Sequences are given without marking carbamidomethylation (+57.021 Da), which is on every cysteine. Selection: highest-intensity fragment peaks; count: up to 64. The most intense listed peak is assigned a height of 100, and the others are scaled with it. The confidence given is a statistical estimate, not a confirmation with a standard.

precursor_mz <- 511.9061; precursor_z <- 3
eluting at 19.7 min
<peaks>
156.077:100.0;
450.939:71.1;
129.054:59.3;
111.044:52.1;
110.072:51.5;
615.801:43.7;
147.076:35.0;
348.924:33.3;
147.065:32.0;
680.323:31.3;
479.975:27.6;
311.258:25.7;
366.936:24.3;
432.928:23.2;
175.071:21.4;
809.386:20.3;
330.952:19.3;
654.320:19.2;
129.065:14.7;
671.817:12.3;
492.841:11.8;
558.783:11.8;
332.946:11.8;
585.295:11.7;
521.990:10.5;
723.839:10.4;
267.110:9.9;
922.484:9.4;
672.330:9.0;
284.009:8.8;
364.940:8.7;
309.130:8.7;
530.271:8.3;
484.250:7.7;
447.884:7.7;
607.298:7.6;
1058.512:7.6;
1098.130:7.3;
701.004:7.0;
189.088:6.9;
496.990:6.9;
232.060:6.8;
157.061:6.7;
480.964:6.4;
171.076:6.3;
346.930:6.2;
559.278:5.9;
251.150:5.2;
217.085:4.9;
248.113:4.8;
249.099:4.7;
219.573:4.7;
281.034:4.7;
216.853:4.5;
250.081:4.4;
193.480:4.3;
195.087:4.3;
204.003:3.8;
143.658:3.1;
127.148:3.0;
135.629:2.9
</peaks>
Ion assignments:
ion	m/z
y1	156.08
y4	484.25
y5	585.30
y6	672.33
y7	809.39
y8	922.48
y9++	530.27
y10++	558.78
y11++	615.80
y12++	680.32
y13++	723.84
b2	175.07
y2-NH3	267.11
y6-H2O	654.32
y12-NH3++	671.82
b2-H2O	157.06
a2	147.08
int. ST-H2O	171.08
int. ST	189.09
int. GH	195.09
int. HI	251.15
int. NGH	309.13
imm H	110.07
Peptide: SSENGHIHSTSLQH
Est. probability: 99%
Mods: none; Molecular formula: C62H96N22O24; Theoretical neutral mass: 1532.6968 Da; Error: -0.2 ppm; Intensity explained: 45%; Cleavages seen: 11 of 13; Protein: Transmembrane protein 236 (TMEM236, Q5W0B7); Protein positions: 158-171; Taxon: Homo sapiens; Precursor neutral mass: 1532.696 Da

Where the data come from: Biological source: Homo sapiens. Spectra were acquired by HCD fragmentation.